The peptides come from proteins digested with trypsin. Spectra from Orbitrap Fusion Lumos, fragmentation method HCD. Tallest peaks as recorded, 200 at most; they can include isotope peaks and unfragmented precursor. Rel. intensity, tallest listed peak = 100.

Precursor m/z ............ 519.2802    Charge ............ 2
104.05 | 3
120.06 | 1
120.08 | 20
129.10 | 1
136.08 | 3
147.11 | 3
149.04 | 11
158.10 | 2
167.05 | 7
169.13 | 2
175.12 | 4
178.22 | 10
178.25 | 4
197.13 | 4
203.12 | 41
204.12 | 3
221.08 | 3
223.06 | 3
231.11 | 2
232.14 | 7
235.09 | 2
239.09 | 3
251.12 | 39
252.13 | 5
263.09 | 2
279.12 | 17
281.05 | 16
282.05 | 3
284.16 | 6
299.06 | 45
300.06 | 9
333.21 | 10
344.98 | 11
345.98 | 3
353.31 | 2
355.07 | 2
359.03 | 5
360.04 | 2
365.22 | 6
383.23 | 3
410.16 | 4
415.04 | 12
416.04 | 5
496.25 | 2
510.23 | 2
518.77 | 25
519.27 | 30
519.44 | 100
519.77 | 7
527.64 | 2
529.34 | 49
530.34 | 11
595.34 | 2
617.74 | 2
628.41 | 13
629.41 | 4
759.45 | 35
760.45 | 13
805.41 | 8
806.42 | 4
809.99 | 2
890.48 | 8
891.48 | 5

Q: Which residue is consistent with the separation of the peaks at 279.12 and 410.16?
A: It works out to 131.04, which fits methionine (M) (residue mass 131.04).

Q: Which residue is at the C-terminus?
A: Lysine, K.

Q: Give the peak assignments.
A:
m/z 147.11: y1
m/z 333.21: y3
m/z 529.34: y5
m/z 628.41: y6
m/z 759.45: y7
m/z 890.48: y8
m/z 279.12: b2
m/z 410.16: b3
m/z 129.10: y1-H2O
m/z 251.12: a2
m/z 169.13: int(VP-CO)
m/z 197.13: int(VP)
m/z 235.09: int(MM-CO)
m/z 263.09: int(MM)
m/z 284.16: int(PVS)
m/z 383.23: int(VPVS)
m/z 104.05: immonium M
m/z 120.08: immonium F
m/z 530.34: y5 M+1
m/z 629.41: y6 M+1
m/z 760.45: y7 M+1
m/z 891.48: y8 M+1

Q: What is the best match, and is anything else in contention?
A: FMMVPVSVK
Probability correct: 0.99

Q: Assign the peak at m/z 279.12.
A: The ion b2 accounts for m/z 279.12: the first 2 residues (FM), charge 1+.

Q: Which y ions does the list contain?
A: y1, y3, y5, y6, y7 and y8.

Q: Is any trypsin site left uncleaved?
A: There are none.